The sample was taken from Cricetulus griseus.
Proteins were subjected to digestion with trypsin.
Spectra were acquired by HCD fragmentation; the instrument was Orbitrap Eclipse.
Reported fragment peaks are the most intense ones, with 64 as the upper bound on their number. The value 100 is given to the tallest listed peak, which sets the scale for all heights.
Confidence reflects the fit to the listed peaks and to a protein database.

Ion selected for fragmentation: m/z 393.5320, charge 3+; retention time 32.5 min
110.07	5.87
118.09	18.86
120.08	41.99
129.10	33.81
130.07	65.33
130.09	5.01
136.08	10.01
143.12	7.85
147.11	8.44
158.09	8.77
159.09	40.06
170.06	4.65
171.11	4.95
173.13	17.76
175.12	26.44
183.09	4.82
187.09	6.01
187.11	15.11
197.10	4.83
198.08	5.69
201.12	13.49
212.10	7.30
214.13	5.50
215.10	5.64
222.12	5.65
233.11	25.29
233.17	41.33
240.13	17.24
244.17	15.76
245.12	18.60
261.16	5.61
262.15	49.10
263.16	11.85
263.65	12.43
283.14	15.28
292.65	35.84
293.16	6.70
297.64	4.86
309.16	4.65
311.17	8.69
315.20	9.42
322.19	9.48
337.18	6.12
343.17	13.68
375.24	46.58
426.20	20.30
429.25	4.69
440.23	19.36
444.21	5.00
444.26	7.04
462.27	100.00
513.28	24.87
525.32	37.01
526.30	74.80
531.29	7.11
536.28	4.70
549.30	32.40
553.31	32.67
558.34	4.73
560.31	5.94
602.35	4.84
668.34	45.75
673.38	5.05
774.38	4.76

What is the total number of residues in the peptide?
Residue count: 10.

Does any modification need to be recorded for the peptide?
No reportable modification.

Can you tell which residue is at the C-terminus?
Residue: arginine (R).

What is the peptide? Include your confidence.
EKADWSSLSR
Confidence in the match: 0.99

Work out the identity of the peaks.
{"158.09": "y1-NH3", "159.09": "immonium W", "175.12": "y1", "240.13": "b2-H2O", "245.12": "y2-NH3", "262.15": "y2", "311.17": "b3-H2O", "375.24": "y3", "426.20": "b4-H2O", "444.21": "b4", "444.26": "y4-H2O", "462.27": "y4", "531.29": "y5-H2O", "549.30": "y5"}

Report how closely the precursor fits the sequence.
The m/z should be 393.5315 in theory, so the error is +1.2 ppm.

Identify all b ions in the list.
b4.